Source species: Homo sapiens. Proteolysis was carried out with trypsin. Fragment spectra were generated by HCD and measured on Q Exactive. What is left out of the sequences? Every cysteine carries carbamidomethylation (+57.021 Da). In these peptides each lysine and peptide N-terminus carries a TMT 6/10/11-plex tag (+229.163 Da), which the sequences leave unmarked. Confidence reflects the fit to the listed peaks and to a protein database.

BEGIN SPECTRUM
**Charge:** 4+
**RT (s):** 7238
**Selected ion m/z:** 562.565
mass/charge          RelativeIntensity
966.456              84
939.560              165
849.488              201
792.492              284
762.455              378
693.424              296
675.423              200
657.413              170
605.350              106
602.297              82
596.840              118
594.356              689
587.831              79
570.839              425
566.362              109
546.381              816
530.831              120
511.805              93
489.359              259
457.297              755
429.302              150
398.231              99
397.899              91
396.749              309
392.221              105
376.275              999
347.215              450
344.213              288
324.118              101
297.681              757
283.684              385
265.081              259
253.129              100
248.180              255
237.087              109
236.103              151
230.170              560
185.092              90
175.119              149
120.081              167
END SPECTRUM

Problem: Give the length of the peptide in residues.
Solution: It contains 16 residues.

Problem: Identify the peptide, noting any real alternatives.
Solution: NLHVVFTM(ox)NPSSEGLK
How sure: 90%

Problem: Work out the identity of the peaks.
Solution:
120.08  imm(F)
185.09  PS internal
230.17  whole tag
297.68  b3(2+)
344.21  b1
347.22  b4(2+)
376.28  y1
396.75  b5(2+)
429.30  a2
457.30  b2
489.36  y2
511.81  b7-H2O(2+)
546.38  y3
566.36  a3
594.36  b3
657.41  y4-H2O
675.42  y4
693.42  b4
762.46  y5
792.49  b5
849.49  y6
939.56  b6

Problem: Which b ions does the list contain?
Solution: b1, b2, b3, b4, b5 and b6.

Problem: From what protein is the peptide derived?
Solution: Cytoplasmic dynein 1 heavy chain 1 (DYNC1H1, Q14204), residues 3061 to 3076.

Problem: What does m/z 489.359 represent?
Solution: Peak m/z 489.359 -> y2: the last 2 residues (LK), charge 1+.

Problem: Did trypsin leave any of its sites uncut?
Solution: No missed sites.